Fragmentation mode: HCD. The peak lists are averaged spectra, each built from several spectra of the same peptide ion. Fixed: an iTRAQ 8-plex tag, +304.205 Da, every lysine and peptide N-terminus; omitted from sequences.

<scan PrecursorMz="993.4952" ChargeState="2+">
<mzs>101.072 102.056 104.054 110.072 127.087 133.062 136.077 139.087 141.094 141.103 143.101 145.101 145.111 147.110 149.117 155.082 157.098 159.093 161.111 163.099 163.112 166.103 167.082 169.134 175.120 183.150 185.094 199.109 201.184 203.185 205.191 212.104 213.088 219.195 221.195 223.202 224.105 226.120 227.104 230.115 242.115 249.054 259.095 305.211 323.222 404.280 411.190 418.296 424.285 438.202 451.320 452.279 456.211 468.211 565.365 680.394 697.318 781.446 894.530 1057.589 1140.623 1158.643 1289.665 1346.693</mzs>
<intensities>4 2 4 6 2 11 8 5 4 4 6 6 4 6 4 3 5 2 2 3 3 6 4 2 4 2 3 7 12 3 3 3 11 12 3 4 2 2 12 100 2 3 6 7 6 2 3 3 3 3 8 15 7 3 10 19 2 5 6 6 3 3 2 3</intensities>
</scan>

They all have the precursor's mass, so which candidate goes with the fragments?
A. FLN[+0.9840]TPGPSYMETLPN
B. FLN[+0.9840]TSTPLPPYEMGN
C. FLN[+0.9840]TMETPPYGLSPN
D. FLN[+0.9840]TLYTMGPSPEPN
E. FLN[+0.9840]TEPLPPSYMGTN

Option D: FLN[+0.9840]TLYTMGPSPEPN. Ion types: b and y; matched: 6 for A, 5 for B, 6 for C, 13 for D and 5 for E.

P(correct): 99%
Peak assignments:
  102.056 imm. E
  104.054 imm. M
  127.087 internal-GP-CO
  133.062 y1
  136.077 imm. Y
  155.082 internal-GP
  157.098 internal-PS-CO
  167.082 internal-PS-H2O
  185.094 internal-PS
  199.109 internal-PE-CO
  212.104 y2-H2O
  213.088 y2-NH3
  224.105 internal-GPS-H2O
  227.104 internal-PE
  230.115 y2
  242.115 internal-GPS
  305.211 cleaved tag
  411.190 internal-PSPE
  424.285 a1
  438.202 y4-H2O
  452.279 b1
  456.211 y4
  565.365 b2
  680.394 b3
  697.318 y7
  781.446 b4
  894.530 b5
  1057.589 b6
  1140.623 b7-H2O
  1158.643 b7
  1289.665 b8
  1346.693 b9